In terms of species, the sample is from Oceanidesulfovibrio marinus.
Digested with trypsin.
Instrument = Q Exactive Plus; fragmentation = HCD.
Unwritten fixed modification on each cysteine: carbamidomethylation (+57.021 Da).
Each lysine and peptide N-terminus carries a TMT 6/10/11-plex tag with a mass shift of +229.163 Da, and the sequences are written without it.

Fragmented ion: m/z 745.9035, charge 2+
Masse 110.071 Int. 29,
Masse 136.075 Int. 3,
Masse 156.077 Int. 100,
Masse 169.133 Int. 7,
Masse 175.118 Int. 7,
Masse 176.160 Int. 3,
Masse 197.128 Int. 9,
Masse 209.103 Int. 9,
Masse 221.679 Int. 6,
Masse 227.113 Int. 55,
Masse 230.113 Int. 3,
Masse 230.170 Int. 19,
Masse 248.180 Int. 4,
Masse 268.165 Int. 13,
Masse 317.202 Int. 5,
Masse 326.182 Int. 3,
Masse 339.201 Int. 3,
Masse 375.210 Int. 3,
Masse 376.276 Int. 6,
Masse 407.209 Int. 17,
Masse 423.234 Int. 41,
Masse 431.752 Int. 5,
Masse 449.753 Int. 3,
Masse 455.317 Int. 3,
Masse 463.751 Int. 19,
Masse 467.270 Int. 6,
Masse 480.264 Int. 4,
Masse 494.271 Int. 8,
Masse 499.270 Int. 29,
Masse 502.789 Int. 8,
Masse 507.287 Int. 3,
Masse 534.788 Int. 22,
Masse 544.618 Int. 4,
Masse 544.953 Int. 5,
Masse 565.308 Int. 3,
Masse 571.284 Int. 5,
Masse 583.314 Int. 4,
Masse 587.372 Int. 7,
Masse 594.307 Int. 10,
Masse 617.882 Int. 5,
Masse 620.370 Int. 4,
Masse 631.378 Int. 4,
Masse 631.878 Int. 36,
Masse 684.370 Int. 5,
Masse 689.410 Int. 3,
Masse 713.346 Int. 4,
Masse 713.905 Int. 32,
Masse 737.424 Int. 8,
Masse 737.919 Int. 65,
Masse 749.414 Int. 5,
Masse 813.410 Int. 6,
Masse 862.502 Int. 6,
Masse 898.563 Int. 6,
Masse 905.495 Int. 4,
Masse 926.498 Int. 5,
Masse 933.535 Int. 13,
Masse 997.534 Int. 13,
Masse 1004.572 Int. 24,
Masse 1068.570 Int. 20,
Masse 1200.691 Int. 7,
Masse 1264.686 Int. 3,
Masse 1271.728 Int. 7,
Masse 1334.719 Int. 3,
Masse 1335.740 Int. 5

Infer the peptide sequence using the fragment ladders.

The neutral mass calculated from the precursor m/z 745.9035 and charge 2+ is 1489.792 Da.

y-ion ladder, read starting at the C-terminus, from H2O plus a proton (19.018):
y1 156.077: +137.059 = H
y2 227.113: +71.036 = A
y3 326.182: +99.069 = V
y4 423.234: +97.052 = P
y5 494.271: +71.037 = A
y6 565.308: +71.037 = A
From the final y ion to the full peptide (MH+): 925.49 = a gap of unknown composition

b-ion ladder, read starting at the N-terminus, from a single proton (1.007):
b ion 571.284: +570.277 = a gap of unknown composition
b ion 684.370: +113.086 = L/I
b ion 813.410: +129.040 = E
b ion 926.498: +113.088 = L/I
b ion 997.534: +71.036 = A
b ion 1068.570: +71.036 = A
b ion 1264.686: +196.116 = a gap that may be P + V (this step gives no order)
What is left from the last b ion to MH+ less water: 208.10 = a gap that may be A + H (this step gives no order)

So far the sequence reads {570.277}LELAAPVAH, with masses in place of the unread parts. Each L may be isoleucine.

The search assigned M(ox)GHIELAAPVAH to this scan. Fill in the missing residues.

570.277 Da is (tmt)-M(ox)GH, whose residues add up to 570.279.
Its calculated mass is 1489.791 Da, and the precursor gives 1489.792.

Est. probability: 99%
Marked peaks:
156.077,y1 +H
227.113,y2 +A
326.182,y3 +V
423.234,y4 +P
494.271,y5 +A
565.308,y6 +A
571.284,b3 +M(ox)GH
684.370,b4 +I
813.410,b5 +E
926.498,b6 +L
463.751,b6^2
997.534,b7 +A
499.270,b7^2
1068.570,b8 +A
534.788,b8^2
583.314,b9^2 +P
1264.686,b10 +V
209.103,y2-18
507.287,b3-64
620.370,b4-64
749.414,b5-64
862.502,b6-64
933.535,b7-64
1004.572,b8-64
1200.691,b10-64
1271.728,b11-64
713.905,prec-64^2
169.133,PV-28 internal
197.128,PV internal
268.165,APV internal
339.201,AAPV internal
110.071,H immonium
230.170,tag ion